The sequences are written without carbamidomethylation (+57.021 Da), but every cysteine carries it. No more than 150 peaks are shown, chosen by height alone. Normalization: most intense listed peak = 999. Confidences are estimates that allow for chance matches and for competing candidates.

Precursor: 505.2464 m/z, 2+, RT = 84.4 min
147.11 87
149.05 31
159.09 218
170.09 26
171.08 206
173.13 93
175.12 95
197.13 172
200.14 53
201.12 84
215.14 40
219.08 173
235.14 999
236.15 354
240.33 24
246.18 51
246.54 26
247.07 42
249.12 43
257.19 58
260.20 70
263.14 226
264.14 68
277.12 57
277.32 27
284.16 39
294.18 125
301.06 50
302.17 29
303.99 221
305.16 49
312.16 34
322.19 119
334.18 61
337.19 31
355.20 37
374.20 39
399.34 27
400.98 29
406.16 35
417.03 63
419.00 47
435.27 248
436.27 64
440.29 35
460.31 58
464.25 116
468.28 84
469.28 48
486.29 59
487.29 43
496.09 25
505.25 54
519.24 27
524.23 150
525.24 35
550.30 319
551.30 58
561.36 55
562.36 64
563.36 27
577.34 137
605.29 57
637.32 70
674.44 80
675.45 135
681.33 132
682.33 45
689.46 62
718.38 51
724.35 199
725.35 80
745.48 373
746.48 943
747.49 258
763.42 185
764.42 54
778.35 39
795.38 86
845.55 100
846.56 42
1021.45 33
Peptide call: DMWLSMVK, 0.90
Molecular formula: C45H72N10O12S2; Monoisotopic mass: 1008.4773 Da; Precursor error: +1.0 ppm; Explained intensity: 12%; Protein match: Monoacylglycerol lipase ABHD6 (ABHD6, Q1LZ86); Protein positions: 85-92; Residues the ladder does not order: D1-M2, S5-M6
Identified fragments:
- 147.11: y(1)
- 159.09: imm(W)
- 219.08: a(2)
- 246.18: y(2)
- 247.07: b(2)
- 464.25: y(4)
- 577.34: y(5)
- 763.42: y(6)
- 764.42: y(6) isotope
Looks chimeric with: AKFEELNMDLFR (3+), giving y(1) 175.12, b(2) 200.14, y(2) 322.19, y(3) 435.27, y(4) 550.30, b(6) 718.38, y(6) 795.38

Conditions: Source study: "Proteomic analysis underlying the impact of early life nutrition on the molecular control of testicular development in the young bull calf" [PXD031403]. Taxonomy: Bos taurus. The peptides come from proteins digested with trypsin. Instrument used: Q Exactive. Fragmentation used: HCD.